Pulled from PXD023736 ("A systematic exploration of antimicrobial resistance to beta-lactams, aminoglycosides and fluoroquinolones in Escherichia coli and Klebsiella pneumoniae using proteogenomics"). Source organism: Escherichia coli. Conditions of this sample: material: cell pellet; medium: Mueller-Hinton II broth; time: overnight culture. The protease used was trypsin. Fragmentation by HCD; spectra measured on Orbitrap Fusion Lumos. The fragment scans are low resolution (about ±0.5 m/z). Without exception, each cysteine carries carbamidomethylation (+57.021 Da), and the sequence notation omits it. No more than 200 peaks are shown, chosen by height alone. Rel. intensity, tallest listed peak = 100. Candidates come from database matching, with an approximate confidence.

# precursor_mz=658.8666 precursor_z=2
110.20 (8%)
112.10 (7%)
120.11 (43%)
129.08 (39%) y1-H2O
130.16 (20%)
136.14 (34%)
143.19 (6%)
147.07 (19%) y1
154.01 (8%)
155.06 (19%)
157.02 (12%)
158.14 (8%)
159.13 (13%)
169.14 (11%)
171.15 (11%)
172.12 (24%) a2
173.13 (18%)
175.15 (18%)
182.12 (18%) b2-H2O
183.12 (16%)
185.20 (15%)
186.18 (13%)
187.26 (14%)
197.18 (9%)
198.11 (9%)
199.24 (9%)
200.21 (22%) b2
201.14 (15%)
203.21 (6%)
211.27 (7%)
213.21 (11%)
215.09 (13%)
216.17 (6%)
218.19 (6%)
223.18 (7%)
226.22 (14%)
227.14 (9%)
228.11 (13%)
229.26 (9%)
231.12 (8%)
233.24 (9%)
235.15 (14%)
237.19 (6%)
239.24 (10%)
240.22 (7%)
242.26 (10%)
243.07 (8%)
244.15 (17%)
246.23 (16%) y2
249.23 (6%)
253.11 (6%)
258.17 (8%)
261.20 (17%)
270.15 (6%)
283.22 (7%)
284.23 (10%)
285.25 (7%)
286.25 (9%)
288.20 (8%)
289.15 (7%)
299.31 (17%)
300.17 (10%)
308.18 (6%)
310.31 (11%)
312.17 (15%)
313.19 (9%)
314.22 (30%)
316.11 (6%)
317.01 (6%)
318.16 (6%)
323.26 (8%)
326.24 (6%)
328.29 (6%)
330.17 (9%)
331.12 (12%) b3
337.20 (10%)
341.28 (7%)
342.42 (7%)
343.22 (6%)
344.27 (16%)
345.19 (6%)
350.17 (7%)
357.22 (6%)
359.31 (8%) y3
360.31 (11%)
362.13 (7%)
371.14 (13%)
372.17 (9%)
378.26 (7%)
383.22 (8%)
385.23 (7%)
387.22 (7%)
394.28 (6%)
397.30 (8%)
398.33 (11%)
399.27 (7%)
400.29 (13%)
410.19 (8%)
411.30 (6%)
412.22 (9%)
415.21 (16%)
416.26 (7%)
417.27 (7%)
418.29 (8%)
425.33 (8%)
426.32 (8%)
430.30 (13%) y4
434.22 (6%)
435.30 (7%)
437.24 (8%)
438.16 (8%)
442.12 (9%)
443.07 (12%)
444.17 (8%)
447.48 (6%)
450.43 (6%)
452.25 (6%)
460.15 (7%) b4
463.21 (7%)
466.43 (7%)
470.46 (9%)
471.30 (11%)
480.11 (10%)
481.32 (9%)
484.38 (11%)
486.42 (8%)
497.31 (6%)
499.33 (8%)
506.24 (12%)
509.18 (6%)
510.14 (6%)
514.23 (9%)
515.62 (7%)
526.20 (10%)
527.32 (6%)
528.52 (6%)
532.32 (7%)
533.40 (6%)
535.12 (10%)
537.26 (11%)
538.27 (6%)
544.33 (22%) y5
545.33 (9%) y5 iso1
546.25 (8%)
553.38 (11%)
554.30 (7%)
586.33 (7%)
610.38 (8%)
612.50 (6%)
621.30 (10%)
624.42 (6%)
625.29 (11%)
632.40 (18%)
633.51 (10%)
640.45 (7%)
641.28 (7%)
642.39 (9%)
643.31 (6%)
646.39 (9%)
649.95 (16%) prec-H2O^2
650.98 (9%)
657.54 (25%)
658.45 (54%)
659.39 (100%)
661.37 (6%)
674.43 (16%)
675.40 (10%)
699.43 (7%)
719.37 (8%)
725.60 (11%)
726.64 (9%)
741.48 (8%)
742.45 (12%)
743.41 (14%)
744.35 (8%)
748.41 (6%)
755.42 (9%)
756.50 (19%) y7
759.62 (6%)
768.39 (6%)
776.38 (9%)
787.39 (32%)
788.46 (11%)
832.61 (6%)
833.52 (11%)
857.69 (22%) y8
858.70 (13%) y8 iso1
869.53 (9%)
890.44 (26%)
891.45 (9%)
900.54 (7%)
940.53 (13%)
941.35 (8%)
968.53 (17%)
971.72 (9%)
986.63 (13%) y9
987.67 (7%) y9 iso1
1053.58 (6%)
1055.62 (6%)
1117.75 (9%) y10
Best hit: QAMETVINALVK
Certainty: 0.99
Alternatives: none
Formula: C57H101N15O18S
Intensity explained: 14%
Bonds covered: 9 of 11
Species: Escherichia coli
Observed mass: 1315.719 Da